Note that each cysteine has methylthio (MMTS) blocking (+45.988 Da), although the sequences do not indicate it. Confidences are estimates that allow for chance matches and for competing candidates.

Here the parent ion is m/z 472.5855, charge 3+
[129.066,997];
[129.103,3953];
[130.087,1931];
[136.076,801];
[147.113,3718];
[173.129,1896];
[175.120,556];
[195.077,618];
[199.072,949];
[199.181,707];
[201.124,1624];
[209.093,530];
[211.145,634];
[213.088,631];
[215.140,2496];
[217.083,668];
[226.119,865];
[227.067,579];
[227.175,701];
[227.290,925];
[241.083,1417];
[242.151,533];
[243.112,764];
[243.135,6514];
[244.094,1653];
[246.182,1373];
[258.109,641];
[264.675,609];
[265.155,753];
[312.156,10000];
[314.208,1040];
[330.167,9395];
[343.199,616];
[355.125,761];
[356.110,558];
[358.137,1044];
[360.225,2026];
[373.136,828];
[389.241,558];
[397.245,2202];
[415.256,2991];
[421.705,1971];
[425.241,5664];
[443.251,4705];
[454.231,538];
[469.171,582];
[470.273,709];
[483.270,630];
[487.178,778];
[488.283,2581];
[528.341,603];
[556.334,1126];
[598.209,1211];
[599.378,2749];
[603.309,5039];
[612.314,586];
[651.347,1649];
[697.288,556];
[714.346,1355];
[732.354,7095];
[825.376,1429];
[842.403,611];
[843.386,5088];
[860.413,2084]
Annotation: {"147.113": "y1 +K", "246.182": "y2 +V", "360.225": "y3 +N", "488.283": "y4 +Q", "603.309": "y5 +D", "732.354": "y6 +E", "860.413": "y7 +Q", "243.135": "b2 +IE", "330.167": "b3 +S", "443.251": "b4 +L", "556.334": "b5 +I", "129.103": "y1-H2O", "130.087": "y1-NH3", "343.199": "y3-NH3", "470.273": "y4-H2O", "714.346": "y6-H2O", "842.403": "y7-H2O", "843.386": "y7-NH3", "421.705": "y7-H2O 2+", "312.156": "b3-H2O", "425.241": "b4-H2O", "215.140": "a2", "415.256": "a4", "528.341": "a5", "173.129": "int. SL-CO", "199.072": "int. ES-H2O", "199.181": "int. LI-CO", "201.124": "int. SL", "217.083": "int. ES", "227.175": "int. LI", "242.151": "int. IQ", "243.112": "int. QN", "244.094": "int. DQ", "258.109": "int. QE", "314.208": "int. SLI", "355.125": "int. QED-H2O", "358.137": "int. DQN", "373.136": "int. QED", "487.178": "int. EDQN"}
Top hit: IESLIQEDQNVK, 0.99
Chemical formula: C60H102N16O23 | Precursor error: +3.0 ppm | Share of listed intensity explained: 81% | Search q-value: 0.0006 | Order not fixed by the main ion series: I1-E2

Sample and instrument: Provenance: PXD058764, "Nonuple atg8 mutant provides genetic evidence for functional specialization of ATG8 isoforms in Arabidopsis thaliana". This one is from Arabidopsis thaliana. Recorded for this sample: strain: Col-0; material: seedlings, 7-day-old; extract: streptavidin pull-down of biotinylated proteins, on-bead trypsin digest. Proteins were subjected to digestion with trypsin. Fragmentation was carried out by HCD, with Orbitrap Exploris 480 as the instrument.